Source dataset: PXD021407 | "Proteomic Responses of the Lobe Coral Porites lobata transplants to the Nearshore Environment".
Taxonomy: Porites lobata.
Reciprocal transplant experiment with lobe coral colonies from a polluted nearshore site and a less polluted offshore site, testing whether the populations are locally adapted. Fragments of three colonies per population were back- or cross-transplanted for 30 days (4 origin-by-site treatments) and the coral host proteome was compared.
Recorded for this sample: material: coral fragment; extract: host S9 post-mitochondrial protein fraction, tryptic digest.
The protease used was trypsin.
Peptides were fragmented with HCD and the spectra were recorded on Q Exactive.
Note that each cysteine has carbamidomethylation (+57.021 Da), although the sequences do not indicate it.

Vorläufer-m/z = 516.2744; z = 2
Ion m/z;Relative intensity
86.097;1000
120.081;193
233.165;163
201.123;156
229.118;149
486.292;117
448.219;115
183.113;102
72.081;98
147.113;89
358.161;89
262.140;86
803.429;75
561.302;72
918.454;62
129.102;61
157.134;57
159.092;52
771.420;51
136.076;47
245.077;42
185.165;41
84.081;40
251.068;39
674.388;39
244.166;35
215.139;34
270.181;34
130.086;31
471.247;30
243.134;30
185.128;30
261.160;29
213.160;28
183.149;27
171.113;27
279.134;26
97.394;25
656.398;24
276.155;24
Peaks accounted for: 147.113: y1 | 262.140: y2 | 448.219: y3 | 561.302: y4 | 674.388: y5 | 803.429: y6 | 918.454: y7 | 229.118: b2 | 358.161: b3 | 471.247: b4 | 129.102: y1-H2O | 130.086: y1-NH3 | 201.123: a2 | 215.139: internal-EL-CO | 243.134: internal-EL | 245.077: internal-DE | 84.081: immonium K-NH3 | 86.097: immonium L/I | 159.092: immonium W
Peptide matches:
  LDELLWDK: 0.99
Molecular formula: C48H74N10O15 | Mass error: +0.7 ppm | Cleavages seen: 7 of 7 | From protein: Spermatogenesis-associated protein 20-like TRX domain-containing protein (PLOB_00010203, A0ABN8QT33) | Position in protein: 605-612 | Species: Porites lobata | Observed mass: 1030.534 Da | Stretches of unproven order: none